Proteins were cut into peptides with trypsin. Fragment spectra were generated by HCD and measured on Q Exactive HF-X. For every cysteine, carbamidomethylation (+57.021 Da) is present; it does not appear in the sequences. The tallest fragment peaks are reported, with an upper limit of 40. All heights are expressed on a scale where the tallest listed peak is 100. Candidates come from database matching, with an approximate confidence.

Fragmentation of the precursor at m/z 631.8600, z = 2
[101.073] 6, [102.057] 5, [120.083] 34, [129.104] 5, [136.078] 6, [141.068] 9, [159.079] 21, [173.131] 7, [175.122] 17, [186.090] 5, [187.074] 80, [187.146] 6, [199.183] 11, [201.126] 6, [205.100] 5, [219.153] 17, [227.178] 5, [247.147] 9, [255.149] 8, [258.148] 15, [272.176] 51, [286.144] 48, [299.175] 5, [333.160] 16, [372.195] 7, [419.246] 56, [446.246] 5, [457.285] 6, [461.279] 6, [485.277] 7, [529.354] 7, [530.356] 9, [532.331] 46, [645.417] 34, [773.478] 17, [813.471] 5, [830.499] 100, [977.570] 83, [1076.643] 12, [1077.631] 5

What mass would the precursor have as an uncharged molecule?
1261.705 Da, which is the difference m/z − 1.00728 multiplied by 2.

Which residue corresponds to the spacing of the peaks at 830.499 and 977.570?
The step is 147.071; phenylalanine (F) has residue mass 147.068 and matches it.

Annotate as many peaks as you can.
175.122 y1 +R | 272.176 y2 +P | 419.246 y3 +F | 532.331 y4 +L | 645.417 y5 +I | 773.478 y6 +Q | 830.499 y7 +G | 977.570 y8 +F | 1076.643 y9 +V | 187.074 b2 +GE | 286.144 b3 +V | 255.149 y2-NH3 | 813.471 y7-NH3 | 159.079 a2 | 258.148 a3 | 186.090 internal GQ | 199.183 internal IL-CO | 205.100 internal FG | 219.153 internal VF-CO | 227.178 internal IL | 247.147 internal VF | 299.175 internal GQI | 333.160 internal FGQ | 446.246 internal FGQI | 101.073 Q immonium | 102.057 E immonium | 120.083 F immonium

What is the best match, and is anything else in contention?
GEVFGQILFPR [99%]

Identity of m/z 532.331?
Peak m/z 532.331 -> y4: the last 4 residues (LFPR), charge 1+.

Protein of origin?
Serine/threonine protein phosphatase (CNY62_08345, A0A291KH48, Brochothrix thermosphacta), residues 375 to 385; the same sequence is also encoded elsewhere (other genes: 1).

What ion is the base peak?
The peak at m/z 830.499 comes from y7, that is, the last 7 residues (GQILFPR), charge 1+.